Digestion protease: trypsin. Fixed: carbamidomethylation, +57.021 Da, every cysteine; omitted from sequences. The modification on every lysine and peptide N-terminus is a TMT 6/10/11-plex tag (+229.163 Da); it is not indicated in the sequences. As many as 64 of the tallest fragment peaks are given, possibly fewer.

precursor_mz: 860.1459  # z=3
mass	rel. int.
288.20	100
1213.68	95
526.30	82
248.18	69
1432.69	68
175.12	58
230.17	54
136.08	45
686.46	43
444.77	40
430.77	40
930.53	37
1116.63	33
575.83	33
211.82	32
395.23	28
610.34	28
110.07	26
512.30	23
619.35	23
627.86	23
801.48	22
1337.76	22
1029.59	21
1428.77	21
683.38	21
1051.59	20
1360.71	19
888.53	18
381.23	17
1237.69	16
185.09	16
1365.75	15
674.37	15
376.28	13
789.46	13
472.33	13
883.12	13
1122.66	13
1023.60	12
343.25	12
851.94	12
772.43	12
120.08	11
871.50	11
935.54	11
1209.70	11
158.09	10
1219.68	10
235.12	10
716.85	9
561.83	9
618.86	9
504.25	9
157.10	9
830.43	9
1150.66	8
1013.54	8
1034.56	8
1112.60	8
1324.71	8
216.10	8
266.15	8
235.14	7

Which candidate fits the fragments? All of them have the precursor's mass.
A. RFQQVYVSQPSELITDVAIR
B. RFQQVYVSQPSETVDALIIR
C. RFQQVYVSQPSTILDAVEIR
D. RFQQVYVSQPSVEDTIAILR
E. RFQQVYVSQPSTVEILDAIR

Choice D, RFQQVYVSQPSVEDTIAILR. Matched b and y ion counts: 19 for A, 18 for B, 18 for C, 22 for D and 18 for E.

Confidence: 99%
Annotated peaks: 288.20 (y2), 1213.68 (y11), 526.30 (b6(2+)), 175.12 (y1), 230.17 (tag ion), 136.08 (immonium Y), 686.46 (y6), 444.77 (b5(2+)), 930.53 (y8), 1116.63 (y10), 575.83 (b7(2+)), 395.23 (b4(2+)), 610.34 (b8-H2O(2+)), 619.35 (b8(2+)), 801.48 (y7), 1337.76 (a9), 1029.59 (y9), 1428.77 (y13), 683.38 (b9(2+)), 1051.59 (b6), 888.53 (b5), 1237.69 (b8), 185.09 (int PS), 1365.75 (b9), 674.37 (b9-H2O(2+)), 789.46 (b4), 472.33 (y4), 1122.66 (a7), 1023.60 (a6), 772.43 (b4-NH3), 120.08 (immonium F), 871.50 (b5-NH3), 1209.70 (a8), 158.09 (y1-NH3), 1219.68 (b8-H2O), 157.10 (int PS-CO), 1150.66 (b7), 1034.56 (b6-NH3), 1324.71 (y12-NH3), 216.10 (int SQ)